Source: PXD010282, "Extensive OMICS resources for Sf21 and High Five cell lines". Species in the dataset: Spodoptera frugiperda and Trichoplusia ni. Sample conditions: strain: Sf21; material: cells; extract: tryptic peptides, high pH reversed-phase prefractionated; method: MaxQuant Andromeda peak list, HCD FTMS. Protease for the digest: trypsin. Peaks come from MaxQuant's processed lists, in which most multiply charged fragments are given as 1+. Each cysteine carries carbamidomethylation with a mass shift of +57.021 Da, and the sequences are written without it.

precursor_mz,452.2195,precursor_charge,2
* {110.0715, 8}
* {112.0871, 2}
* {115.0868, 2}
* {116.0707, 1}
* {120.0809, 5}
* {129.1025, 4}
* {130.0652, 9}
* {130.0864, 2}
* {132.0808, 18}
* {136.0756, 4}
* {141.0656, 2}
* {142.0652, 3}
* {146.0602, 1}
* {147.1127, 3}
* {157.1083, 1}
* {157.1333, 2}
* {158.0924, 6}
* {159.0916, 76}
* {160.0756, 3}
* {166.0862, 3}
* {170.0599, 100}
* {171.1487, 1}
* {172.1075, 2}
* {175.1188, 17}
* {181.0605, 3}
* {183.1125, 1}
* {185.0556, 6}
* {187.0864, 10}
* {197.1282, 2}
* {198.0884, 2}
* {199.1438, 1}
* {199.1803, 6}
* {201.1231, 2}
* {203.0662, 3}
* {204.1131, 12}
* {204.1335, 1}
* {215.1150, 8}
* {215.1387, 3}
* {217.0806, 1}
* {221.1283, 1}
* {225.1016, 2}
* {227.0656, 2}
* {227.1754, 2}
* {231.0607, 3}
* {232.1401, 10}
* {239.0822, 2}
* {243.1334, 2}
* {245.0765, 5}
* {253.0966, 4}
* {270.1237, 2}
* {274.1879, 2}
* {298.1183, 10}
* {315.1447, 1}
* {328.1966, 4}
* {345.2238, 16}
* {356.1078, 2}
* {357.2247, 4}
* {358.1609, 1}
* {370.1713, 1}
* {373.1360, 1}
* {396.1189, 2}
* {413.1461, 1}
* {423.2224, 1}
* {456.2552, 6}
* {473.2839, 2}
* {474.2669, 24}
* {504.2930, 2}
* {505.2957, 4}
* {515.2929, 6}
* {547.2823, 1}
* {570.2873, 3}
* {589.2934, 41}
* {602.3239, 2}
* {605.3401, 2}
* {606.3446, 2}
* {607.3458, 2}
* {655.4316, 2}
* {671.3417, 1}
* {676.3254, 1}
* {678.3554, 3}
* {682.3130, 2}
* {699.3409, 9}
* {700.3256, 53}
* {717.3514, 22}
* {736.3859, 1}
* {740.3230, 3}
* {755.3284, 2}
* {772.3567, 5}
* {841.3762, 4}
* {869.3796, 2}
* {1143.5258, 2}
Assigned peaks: 159.0916 [Imm-W]; 700.3256 [y6-17]; 589.2934 [y5]; 474.2669 [y4]; 717.3514 [y6]; 175.1188 [y1]; 345.2238 [y3]; 232.1401 [y2]; 298.1183 [b2-17]; 699.3409 [y6-18]; 215.1150 [y2-17]; 158.0924 [y1-17]; 456.2552 [y4-18]; 245.0765 [DE internal]; 328.1966 [y3-17]; 215.1387 [EL-28 internal]; 112.0871 [Imm-R-17]; 227.0656 [DE-18 internal]; 243.1334 [EL internal]; 157.1083 [y1-18]; 315.1447 [b2]; 373.1360 [QDE internal]; 358.1609 [DEL internal]; 413.1461 [b3-17]; 217.0806 [DE-28 internal]
Candidate: WQDELGR, probability 99%
PTMs: none | Monoisotopic mass: 902.4246 Da | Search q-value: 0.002 | Order taken from the database: none